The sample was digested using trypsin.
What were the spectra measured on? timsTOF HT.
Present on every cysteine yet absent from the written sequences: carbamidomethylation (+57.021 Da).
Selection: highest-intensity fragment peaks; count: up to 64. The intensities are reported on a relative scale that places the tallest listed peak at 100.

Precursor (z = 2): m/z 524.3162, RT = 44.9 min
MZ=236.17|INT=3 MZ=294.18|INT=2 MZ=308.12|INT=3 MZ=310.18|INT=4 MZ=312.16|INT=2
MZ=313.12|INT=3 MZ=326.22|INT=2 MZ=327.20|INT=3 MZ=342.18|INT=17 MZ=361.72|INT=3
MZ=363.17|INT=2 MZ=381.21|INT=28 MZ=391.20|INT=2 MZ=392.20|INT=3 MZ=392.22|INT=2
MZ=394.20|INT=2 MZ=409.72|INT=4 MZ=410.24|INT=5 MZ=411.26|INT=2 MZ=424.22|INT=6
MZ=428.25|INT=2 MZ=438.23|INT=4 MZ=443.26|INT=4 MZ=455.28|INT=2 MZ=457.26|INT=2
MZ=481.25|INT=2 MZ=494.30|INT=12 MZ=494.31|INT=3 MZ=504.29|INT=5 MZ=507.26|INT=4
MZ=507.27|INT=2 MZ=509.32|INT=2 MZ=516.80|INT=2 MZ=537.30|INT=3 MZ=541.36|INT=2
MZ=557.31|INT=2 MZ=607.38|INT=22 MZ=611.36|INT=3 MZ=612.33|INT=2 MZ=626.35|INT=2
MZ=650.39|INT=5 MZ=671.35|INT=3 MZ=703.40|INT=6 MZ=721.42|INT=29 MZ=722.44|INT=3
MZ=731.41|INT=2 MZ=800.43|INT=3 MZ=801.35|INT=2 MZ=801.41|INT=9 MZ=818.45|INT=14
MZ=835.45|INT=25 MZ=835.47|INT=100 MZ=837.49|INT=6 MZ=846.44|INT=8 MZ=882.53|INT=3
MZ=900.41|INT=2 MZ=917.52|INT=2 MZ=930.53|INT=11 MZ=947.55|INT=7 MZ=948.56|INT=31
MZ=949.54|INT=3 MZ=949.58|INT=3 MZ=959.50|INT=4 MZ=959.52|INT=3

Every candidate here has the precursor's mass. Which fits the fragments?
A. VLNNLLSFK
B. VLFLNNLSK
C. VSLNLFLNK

The answer is VLNNLLSFK, option A.

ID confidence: almost certain
Labelled peaks: y2 at 294.18 | b3-NH3 at 310.18 | b3 at 327.20 | internal LNN at 342.18 | y3 at 381.21 | y7-NH3++ at 409.72 | b4-NH3 at 424.22 | internal NLLS at 428.25 | y4 at 494.30 | b5-NH3 at 537.30 | y5 at 607.38 | b6-NH3 at 650.39 | y6 at 721.42 | y7-NH3 at 818.45 | y7 at 835.47 | y8 at 948.56